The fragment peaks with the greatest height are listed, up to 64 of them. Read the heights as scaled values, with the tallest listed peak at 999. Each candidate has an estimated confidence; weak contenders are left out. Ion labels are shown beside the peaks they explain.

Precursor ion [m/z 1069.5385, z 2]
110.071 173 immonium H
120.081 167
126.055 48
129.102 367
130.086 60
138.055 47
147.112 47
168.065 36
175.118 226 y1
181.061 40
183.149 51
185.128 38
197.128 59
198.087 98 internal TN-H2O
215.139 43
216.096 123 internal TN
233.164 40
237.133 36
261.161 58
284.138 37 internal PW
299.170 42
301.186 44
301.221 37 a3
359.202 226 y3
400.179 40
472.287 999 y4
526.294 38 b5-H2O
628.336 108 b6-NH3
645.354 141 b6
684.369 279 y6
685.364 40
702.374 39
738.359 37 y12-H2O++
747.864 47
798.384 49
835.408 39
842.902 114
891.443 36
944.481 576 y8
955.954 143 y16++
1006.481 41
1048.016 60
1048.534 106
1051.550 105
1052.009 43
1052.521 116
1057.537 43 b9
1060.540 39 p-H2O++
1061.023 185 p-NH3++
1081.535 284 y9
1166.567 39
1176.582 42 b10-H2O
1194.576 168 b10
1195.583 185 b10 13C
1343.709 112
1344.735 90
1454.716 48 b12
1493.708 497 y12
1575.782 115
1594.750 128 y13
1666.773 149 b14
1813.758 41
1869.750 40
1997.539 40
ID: KVTNTTPWEHPYPDLPSR, probability 0.99
Mods: none; Molecular formula: C97H144N26O29; Precursor error: +1.5 ppm; Neutral mass: 2137.062 Da

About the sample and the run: Sample: Homo sapiens. Fragmentation = HCD.